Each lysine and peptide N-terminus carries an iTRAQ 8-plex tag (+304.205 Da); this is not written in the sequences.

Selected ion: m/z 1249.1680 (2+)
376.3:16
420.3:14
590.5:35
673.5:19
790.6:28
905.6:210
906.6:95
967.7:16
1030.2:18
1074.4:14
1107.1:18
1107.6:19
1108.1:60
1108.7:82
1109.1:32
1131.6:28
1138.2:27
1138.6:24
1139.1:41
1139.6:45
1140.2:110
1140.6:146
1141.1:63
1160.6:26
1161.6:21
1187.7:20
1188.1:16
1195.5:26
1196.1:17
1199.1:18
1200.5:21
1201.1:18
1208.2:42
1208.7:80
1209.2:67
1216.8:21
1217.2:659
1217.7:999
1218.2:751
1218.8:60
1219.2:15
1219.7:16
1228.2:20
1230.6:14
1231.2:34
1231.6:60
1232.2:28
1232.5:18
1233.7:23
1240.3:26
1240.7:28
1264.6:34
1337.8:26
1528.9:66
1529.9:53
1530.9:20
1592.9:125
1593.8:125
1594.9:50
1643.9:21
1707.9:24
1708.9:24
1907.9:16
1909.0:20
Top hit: ATLTVDKSSSTAYM(ox)ELR (35%); else ATLTVDKSSSATYM(ox)ELR (35%)
Another sequence also explains some of the peaks.
Neutral mass: 2496.321 Da
Fragment assignments (top candidate):
376.3:16 (b(1)+)
420.3:14 (?)
590.5:35 (b(3)+)
673.5:19 (b(4)-H2O+)
790.6:28 (b(5)+)
905.6:210 (b(6)+)
906.6:95 (b(6)+ isotope)
967.7:16 (?)
1030.2:18 (?)
1074.4:14 (?)
1107.1:18 (?)
1107.6:19 (?)
1108.1:60 (?)
1108.7:82 (?)
1109.1:32 (?)
1131.6:28 (?)
1138.2:27 (?)
1138.6:24 (?)
1139.1:41 (?)
1139.6:45 (?)
1140.2:110 (?)
1140.6:146 (?)
1141.1:63 (?)
1160.6:26 (y(10)+)
1161.6:21 (y(10)+ isotope)
1187.7:20 (?)
1188.1:16 (?)
1195.5:26 (?)
1196.1:17 (?)
1199.1:18 (?)
1200.5:21 (?)
1201.1:18 (?)
1208.2:42 (?)
1208.7:80 (?)
1209.2:67 (?)
1216.8:21 (?)
1217.2:659 (?)
1217.7:999 (?)
1218.2:751 (?)
1218.8:60 (?)
1219.2:15 (?)
1219.7:16 (?)
1228.2:20 (?)
1230.6:14 (?)
1231.2:34 (?)
1231.6:60 (?)
1232.2:28 (?)
1232.5:18 (?)
1233.7:23 (?)
1240.3:26 (precursor-H2O++)
1240.7:28 (?)
1264.6:34 (?)
1337.8:26 (b(7)+)
1528.9:66 (?)
1529.9:53 (?)
1530.9:20 (?)
1592.9:125 (y(11)+)
1593.8:125 (y(11)+ isotope)
1594.9:50 (?)
1643.9:21 (?)
1707.9:24 (y(12)+)
1708.9:24 (y(12)+ isotope)
1907.9:16 (?)
1909.0:20 (?)

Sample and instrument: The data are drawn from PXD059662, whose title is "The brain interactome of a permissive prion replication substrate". Sample organism: Mus musculus. Recorded for this sample: material: brain; treatment: in vivo formaldehyde crosslinking (transcardiac perfusion); extract: anti-PrP immunoprecipitation eluate (HuM-D18 Fab), tryptic peptides. Digestion: trypsin. The fragmentation method was CID, and the measurements were made on Orbitrap Fusion. The fragment scans are low resolution (about ±0.5 m/z).